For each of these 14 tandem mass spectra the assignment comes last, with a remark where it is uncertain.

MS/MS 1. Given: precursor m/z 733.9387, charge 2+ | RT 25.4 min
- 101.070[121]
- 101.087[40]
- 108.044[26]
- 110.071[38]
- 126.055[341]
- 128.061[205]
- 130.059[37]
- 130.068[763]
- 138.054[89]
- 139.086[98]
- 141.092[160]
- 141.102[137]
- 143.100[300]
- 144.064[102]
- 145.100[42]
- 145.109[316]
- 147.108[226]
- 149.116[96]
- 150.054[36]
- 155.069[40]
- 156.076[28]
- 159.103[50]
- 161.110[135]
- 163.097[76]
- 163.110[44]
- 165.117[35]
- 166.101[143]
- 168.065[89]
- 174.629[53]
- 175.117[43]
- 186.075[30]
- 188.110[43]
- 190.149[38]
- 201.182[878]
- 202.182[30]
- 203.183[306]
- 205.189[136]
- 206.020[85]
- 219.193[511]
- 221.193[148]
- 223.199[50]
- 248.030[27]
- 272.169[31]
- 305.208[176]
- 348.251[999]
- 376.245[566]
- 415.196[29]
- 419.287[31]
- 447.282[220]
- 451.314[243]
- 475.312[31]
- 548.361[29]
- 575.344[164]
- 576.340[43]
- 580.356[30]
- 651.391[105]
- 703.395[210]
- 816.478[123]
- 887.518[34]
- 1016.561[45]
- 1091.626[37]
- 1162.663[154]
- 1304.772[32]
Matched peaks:
- immonium Q, 101.070
- intact tag, 305.208
- a1, 348.251
- b1, 376.245
- a2, 419.287
- b2, 447.282
- y1, 451.314
- b3, 575.344
- y2, 580.356
- y3, 651.391
- b4, 703.395
- b5, 816.478
- b6, 887.518
- b7, 1016.561
- y7, 1091.626
Candidates, best first:
* [iTRAQ8plex]-AAQQLAEK[iTRAQ8plex] 99%

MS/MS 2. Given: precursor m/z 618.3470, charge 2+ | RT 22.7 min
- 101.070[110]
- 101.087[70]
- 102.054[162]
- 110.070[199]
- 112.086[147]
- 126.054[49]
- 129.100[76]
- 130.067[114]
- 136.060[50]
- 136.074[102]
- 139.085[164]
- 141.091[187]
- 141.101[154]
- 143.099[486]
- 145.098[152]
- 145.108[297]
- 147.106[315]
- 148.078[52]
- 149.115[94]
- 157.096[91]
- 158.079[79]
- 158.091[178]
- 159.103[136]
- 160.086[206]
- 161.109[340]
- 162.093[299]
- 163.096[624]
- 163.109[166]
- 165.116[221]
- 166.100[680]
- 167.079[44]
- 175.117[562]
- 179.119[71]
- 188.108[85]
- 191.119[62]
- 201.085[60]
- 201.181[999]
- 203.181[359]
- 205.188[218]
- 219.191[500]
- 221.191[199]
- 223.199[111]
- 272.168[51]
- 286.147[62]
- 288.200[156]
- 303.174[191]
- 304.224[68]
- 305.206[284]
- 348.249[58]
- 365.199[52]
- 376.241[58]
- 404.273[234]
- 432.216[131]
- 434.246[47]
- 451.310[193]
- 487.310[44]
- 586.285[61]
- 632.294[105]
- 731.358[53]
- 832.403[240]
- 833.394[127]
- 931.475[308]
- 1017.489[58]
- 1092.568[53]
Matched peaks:
- immonium E, 102.054
- immonium R-NH3, 112.086
- y1-NH3, 158.091
- y1, 175.117
- y3-NH3, 286.147
- y3, 303.174
- b1, 404.273
- y4, 432.216
- b2-H2O, 487.310
- y6, 632.294
- y7, 731.358
- y8, 832.403
Candidates, best first:
* [iTRAQ8plex]-VTVAEEGAR 90%

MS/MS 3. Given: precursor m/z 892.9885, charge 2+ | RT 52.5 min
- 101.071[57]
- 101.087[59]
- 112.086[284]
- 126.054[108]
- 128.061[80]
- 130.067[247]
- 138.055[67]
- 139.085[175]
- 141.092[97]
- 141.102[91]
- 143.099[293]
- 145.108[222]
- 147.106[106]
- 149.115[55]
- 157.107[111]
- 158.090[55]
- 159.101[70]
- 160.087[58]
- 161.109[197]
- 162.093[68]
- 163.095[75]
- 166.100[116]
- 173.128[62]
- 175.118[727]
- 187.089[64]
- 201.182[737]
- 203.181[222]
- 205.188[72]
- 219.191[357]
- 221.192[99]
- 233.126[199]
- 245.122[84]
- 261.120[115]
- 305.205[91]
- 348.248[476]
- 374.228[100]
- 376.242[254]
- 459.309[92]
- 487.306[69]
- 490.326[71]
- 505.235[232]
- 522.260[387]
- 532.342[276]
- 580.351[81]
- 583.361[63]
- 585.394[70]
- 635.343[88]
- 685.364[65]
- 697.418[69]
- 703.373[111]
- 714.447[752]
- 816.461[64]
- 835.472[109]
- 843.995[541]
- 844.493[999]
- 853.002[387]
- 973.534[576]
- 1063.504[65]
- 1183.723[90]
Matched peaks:
- immonium Q, 101.071
- immonium R-NH3, 112.086
- y1-H2O, 157.107
- y1-NH3, 158.090
- y1, 175.118
- y2-NH3, 245.122
- a1, 348.248
- b1, 376.242
- y4-NH3, 505.235
- y4, 522.260
- b2, 532.342
- b8-H3PO4++, 583.361
- y5, 635.343
- b4-H3PO4, 714.447
- precursor-H3PO4++, 843.995
- precursor-H3PO4++ 13C, 844.493
- y8, 973.534
Candidates, best first:
* [iTRAQ8plex]-ARLS[Phospho]PLQLPYSR 90%

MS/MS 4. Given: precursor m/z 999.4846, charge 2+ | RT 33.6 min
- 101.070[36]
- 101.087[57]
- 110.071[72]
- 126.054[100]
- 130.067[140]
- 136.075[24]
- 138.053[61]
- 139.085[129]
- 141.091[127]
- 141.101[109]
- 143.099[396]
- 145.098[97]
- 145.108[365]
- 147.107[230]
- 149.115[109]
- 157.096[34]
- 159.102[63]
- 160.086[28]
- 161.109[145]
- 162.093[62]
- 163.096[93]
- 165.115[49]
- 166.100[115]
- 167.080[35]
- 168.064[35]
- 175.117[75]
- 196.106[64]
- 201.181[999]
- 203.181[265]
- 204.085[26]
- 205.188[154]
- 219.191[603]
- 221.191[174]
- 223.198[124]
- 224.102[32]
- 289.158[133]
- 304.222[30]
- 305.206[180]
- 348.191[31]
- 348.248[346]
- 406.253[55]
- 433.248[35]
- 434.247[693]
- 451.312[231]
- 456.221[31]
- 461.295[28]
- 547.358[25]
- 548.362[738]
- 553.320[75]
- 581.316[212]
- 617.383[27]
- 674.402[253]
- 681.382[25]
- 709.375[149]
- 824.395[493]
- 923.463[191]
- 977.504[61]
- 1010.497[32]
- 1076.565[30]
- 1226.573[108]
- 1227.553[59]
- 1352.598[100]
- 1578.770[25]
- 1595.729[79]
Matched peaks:
- immonium Q, 101.070
- intact tag, 305.206
- a1, 406.253
- b1, 434.247
- y1, 451.312
- y2, 548.362
- a2, 553.320
- b2, 581.316
- y3-H3PO4, 617.383
- y4-H3PO4, 674.402
- a3, 681.382
- b3, 709.375
- b4, 824.395
- b5, 923.463
- y7-H3PO4, 977.504
- b6, 1010.497
- y8-H3PO4, 1076.565
- b8, 1226.573
- b10-H3PO4, 1352.598
Candidates, best first:
* [iTRAQ8plex]-EFQDVSTDGS[Phospho]PK[iTRAQ8plex] 99%

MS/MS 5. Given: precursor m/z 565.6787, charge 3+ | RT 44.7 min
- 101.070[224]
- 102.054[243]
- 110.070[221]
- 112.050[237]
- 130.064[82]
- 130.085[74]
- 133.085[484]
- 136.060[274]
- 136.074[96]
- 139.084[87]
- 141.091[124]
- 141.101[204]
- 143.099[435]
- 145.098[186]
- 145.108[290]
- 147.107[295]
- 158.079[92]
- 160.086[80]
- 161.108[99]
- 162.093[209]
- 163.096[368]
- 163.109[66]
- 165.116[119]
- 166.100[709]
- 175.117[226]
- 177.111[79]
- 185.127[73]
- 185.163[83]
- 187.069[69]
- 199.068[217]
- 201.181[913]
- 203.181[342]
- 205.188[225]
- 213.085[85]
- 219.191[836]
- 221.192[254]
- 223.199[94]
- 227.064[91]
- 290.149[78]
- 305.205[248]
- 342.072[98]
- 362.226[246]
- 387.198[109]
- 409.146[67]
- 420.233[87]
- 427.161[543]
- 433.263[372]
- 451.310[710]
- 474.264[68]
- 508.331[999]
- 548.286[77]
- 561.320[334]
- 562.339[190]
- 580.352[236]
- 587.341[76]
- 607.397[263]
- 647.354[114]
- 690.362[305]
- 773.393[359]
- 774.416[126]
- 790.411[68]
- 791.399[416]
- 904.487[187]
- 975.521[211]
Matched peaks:
- immonium Q, 101.070
- immonium E, 102.054
- intact tag, 305.205
- b1, 362.226
- b2, 433.263
- y1, 451.310
- y2, 508.331
- b3, 561.320
- y3, 607.397
- b4, 690.362
- b5-H2O, 773.393
- b5, 791.399
- b6, 904.487
- b7, 975.521
Candidates, best first:
* [iTRAQ8plex]-GAQETIALVGK[iTRAQ8plex] 99%

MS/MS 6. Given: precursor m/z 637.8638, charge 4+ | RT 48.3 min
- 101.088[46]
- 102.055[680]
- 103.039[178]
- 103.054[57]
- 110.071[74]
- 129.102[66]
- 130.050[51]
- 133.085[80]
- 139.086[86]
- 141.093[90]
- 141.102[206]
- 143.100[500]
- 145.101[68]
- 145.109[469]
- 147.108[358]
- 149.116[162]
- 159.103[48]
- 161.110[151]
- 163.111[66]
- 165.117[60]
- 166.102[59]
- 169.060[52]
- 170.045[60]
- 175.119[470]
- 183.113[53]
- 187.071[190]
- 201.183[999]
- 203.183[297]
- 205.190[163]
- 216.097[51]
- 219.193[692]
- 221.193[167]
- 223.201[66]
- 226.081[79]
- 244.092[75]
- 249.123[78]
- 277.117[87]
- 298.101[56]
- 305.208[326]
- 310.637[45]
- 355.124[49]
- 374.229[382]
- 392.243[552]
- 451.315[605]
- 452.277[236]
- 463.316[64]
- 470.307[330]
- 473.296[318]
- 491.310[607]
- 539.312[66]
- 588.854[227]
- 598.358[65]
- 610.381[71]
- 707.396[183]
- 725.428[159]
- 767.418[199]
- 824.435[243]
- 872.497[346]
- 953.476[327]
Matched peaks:
- immonium E, 102.055
- intact tag, 305.208
- b1, 392.243
- y1, 451.315
- a2, 463.316
- b2-H2O, 473.296
- b2, 491.310
- a3, 610.381
- b4, 767.418
- b5, 824.435
- b6, 953.476
Candidates, best first:
* [iTRAQ8plex]-SVFEGELNEENLK[iTRAQ8plex]K[iTRAQ8plex] 90%

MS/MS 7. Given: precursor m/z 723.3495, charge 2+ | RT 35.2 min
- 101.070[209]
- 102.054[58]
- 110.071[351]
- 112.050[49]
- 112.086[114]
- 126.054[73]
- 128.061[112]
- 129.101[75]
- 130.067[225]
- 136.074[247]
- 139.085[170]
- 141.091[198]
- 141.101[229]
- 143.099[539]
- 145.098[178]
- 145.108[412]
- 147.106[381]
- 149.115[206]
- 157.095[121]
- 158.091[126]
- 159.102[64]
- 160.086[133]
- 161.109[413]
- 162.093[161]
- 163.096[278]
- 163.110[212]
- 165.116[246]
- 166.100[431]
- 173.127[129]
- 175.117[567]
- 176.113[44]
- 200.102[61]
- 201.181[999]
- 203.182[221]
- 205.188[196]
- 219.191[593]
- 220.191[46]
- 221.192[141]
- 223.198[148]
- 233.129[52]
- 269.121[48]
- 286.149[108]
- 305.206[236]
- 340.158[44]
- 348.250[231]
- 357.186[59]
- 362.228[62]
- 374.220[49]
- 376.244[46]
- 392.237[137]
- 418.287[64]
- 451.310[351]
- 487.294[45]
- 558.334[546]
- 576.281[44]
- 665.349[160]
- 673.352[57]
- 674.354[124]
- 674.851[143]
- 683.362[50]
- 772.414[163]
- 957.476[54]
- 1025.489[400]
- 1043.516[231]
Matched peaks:
- immonium Q, 101.070
- immonium R-NH3, 112.086
- y1-NH3, 158.091
- y1, 175.117
- y2-NH3, 286.149
- y3-NH3, 357.186
- y3, 374.220
- b1, 392.237
- y4, 487.294
- y5, 558.334
- b3-H3PO4, 576.281
- y6, 673.352
- precursor-H3PO4++, 674.354
- precursor-H3PO4++ 13C, 674.851
- y7, 772.414
Candidates, best first:
* [iTRAQ8plex]-SS[Phospho]DVDALAQR 75%
* [iTRAQ8plex]-S[Phospho]SDVDALAQR 15%

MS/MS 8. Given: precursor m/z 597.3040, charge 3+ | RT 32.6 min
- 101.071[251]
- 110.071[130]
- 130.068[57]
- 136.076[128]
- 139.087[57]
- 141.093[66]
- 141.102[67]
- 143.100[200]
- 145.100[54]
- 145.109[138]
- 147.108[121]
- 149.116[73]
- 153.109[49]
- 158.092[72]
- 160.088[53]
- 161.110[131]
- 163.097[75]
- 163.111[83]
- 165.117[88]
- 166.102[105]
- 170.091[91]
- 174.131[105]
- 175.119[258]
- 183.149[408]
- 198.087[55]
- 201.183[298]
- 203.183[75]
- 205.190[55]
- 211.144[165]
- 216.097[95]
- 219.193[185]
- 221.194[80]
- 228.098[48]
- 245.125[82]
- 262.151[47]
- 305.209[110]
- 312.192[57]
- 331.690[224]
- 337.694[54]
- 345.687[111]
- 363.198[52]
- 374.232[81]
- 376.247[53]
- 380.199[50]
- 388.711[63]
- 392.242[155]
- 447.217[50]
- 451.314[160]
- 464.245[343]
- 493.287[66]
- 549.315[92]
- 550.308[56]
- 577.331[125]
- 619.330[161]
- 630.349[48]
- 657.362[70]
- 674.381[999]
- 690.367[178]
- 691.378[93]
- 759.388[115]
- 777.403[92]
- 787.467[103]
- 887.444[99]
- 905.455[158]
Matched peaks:
- immonium Q, 101.071
- y1-NH3, 158.092
- y1, 175.119
- y2-NH3, 245.125
- y2, 262.151
- PIT internal, 312.192
- y6++, 337.694
- y3, 363.198
- b1, 392.242
- y4-NH3, 447.217
- y4, 464.245
- b2, 493.287
- b3, 550.308
- y5, 577.331
- b4-H3PO4, 619.330
- y6-NH3, 657.362
- y6, 674.381
- b5-H3PO4, 690.367
- b6-H3PO4, 777.403
- y7, 787.467
- b7-H3PO4, 905.455
Candidates, best first:
* [iTRAQ8plex]-STGS[Phospho]ASQLPITTSR 90%
* [iTRAQ8plex]-STGSAS[Phospho]QLPITTSR 10%

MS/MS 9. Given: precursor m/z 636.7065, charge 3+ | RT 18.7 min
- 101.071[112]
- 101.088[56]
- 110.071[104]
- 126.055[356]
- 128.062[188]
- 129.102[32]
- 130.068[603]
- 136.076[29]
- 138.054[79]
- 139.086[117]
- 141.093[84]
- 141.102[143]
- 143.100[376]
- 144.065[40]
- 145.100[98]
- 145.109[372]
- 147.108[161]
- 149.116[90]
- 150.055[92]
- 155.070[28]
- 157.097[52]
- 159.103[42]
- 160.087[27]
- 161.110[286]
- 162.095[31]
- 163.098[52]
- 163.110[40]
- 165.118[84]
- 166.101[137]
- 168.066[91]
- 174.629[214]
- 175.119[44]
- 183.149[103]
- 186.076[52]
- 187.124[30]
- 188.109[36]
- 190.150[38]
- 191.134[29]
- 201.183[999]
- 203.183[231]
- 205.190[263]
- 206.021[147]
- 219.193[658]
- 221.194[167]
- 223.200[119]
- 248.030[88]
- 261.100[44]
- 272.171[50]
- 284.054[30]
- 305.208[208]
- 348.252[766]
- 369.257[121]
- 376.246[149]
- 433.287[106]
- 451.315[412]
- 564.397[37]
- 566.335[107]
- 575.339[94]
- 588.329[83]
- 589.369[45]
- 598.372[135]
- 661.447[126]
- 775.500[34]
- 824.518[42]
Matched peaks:
- immonium Q, 101.071
- intact tag, 305.208
- b1++, 369.257
- b2++, 433.287
- y1, 451.315
- y2, 564.397
- b5-H3PO4++, 575.339
- y3, 661.447
- y4, 775.500
Candidates, best first:
* [iTRAQ8plex]-K[iTRAQ8plex]QTS[Phospho]NPIK[iTRAQ8plex] 45%
* [iTRAQ8plex]-K[iTRAQ8plex]QT[Phospho]SNPIK[iTRAQ8plex] 45%

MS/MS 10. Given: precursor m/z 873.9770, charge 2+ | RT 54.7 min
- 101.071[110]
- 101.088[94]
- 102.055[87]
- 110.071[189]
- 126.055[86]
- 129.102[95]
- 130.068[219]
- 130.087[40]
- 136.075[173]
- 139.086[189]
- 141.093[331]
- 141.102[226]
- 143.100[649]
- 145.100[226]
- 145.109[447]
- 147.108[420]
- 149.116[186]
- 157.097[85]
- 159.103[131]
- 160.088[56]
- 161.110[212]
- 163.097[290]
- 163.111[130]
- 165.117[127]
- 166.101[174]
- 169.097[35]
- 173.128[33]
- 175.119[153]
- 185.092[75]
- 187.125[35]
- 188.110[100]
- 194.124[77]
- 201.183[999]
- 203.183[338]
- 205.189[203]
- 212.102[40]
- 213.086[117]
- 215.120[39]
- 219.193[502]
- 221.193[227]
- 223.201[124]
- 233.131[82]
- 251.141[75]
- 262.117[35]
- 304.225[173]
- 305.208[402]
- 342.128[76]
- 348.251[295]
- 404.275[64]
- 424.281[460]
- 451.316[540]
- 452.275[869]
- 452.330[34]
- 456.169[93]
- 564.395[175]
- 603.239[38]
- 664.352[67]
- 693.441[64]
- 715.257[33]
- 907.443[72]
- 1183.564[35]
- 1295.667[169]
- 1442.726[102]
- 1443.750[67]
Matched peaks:
- immonium E, 102.055
- intact tag, 305.208
- PDE internal, 342.128
- a1, 424.281
- y1, 451.316
- b1, 452.275
- PDEN internal, 456.169
- y2, 564.395
- PDENF internal, 603.239
- b3, 664.352
- y3, 693.441
- b5, 907.443
- b7, 1183.564
- y8, 1295.667
Candidates, best first:
* [iTRAQ8plex]-FPDENFELK[iTRAQ8plex] 99%

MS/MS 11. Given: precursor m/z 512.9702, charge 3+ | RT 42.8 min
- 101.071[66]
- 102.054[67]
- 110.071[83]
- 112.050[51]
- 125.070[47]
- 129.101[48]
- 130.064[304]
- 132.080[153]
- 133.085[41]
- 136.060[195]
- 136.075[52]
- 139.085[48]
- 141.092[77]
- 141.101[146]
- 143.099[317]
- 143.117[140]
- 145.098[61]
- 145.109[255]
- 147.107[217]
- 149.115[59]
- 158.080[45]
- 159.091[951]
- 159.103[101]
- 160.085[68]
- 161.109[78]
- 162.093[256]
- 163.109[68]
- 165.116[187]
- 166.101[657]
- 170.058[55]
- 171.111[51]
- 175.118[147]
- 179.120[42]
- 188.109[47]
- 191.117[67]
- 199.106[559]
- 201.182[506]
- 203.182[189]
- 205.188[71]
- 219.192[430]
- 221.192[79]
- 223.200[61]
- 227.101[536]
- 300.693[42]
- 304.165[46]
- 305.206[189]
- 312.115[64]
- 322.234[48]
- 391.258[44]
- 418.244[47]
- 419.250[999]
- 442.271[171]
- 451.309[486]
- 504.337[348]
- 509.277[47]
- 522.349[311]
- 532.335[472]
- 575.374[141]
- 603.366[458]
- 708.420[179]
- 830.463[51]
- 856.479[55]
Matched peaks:
- immonium E, 102.054
- immonium W, 159.091
- intact tag, 305.206
- a1, 391.258
- b1, 419.250
- y1, 451.309
- a2, 504.337
- y2, 522.349
- b2, 532.335
- a3, 575.374
- b3, 603.366
- y3, 708.420
Candidates, best first:
* [iTRAQ8plex]-NLAPEWAK[iTRAQ8plex] 99%

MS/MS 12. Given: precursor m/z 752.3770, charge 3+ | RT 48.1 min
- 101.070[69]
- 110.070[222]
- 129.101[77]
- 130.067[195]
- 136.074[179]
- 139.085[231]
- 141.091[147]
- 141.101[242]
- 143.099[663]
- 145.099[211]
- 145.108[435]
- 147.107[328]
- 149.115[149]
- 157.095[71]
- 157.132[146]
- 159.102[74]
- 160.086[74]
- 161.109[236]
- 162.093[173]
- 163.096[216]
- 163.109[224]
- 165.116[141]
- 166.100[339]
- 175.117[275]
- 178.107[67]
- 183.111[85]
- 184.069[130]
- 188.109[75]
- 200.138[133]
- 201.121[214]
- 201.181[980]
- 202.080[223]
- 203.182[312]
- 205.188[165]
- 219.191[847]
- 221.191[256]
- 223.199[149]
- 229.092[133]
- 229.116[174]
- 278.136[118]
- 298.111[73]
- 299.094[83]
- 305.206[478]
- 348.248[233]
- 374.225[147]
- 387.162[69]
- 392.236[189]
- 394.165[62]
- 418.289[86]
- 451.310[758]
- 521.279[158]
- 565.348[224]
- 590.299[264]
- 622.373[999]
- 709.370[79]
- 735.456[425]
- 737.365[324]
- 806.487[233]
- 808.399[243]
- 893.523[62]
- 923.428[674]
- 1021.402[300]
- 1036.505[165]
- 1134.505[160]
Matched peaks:
- intact tag, 305.206
- b1, 392.236
- y1, 451.310
- b2, 521.279
- y2, 565.348
- b3-H3PO4, 590.299
- y3, 622.373
- y4, 735.456
- b4-H3PO4, 737.365
- y5, 806.487
- b5-H3PO4, 808.399
- y6, 893.523
- b6-H3PO4, 923.428
- b6, 1021.402
- b7-H3PO4, 1036.505
Candidates, best first:
* [iTRAQ8plex]-SES[Phospho]FADLNNSALGNK[iTRAQ8plex] 99%

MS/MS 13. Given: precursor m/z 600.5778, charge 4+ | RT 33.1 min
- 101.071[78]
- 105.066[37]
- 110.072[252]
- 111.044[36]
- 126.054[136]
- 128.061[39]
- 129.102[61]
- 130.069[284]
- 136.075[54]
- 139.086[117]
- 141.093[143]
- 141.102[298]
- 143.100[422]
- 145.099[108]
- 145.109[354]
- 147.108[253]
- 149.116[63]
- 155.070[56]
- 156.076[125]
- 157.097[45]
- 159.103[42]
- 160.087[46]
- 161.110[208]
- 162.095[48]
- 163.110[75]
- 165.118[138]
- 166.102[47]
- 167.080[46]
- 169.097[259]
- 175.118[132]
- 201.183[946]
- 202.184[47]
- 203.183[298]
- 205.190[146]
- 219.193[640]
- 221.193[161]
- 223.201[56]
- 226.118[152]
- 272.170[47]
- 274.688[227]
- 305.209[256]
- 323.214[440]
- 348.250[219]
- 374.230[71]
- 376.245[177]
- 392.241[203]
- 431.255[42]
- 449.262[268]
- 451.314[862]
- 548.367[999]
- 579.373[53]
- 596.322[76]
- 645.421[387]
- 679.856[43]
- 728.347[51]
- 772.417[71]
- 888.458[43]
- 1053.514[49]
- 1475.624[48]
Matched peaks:
- y2++, 274.688
- intact tag, 305.209
- y3++, 323.214
- b1, 392.241
- b2-H2O, 431.255
- b2, 449.262
- y1, 451.314
- y2, 548.367
- precursor-NH3++++, 596.322
- y3, 645.421
- b11-H2O++, 728.347
Candidates, best first:
* [iTRAQ8plex]-SGPPPRPES[Phospho]PSPALPPK[iTRAQ8plex] 85%

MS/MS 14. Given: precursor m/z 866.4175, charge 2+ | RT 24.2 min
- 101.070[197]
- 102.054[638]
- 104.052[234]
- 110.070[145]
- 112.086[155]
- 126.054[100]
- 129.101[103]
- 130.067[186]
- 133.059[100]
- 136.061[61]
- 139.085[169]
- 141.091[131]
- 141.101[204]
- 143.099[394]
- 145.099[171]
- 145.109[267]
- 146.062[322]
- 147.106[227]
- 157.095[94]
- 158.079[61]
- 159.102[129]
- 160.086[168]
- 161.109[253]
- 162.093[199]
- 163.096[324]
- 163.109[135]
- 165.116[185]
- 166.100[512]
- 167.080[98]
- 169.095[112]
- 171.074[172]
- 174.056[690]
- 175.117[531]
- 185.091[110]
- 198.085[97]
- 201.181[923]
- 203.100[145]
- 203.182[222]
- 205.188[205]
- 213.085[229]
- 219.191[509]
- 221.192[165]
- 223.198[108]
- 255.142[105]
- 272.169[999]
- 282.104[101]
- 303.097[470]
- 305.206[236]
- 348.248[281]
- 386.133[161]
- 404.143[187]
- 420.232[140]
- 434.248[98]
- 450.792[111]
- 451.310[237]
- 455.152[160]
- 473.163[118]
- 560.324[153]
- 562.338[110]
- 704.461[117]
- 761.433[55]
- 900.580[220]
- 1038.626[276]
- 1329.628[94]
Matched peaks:
- immonium E, 102.054
- immonium M, 104.052
- immonium R-NH3, 112.086
- a1, 146.062
- b1, 174.056
- y1, 175.117
- y2-NH3, 255.142
- y2, 272.169
- b2, 303.097
- intact tag, 305.206
- b3-H2O, 386.133
- b3, 404.143
- b4-H2O, 473.163
- y3, 704.461
- y5, 900.580
Candidates, best first:
* [Acetyl]-METSSSS[Phospho]PVK[iTRAQ8plex]PR 60%
* [Acetyl]-METS[Phospho]SSSPVK[iTRAQ8plex]PR 15%
* [Acetyl]-METSSS[Phospho]SPVK[iTRAQ8plex]PR 10%
* [Acetyl]-METSS[Phospho]SSPVK[iTRAQ8plex]PR 10%

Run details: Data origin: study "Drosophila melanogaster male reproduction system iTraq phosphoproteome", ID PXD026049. The sample was obtained from Drosophila melanogaster. Male reproductive systems (testis, accessory gland, ejaculatory duct and bulb) dissected; proteins extracted, digested, iTRAQ-labelled, phosphopeptides enriched with TiO2; LC-MS/MS on Q Exactive HF. The sample: material: male reproductive system (testis, accessory gland, ejaculatory duct, ejaculatory bulb); extract: TiO2 phosphopeptide enrichment; mixed conditions: Wolbachia wMel-infected and uninfected males, 3 replicates each. The peptides result from digestion with trypsin. The fragmentation method was HCD, and the measurements were made on Q Exactive HF.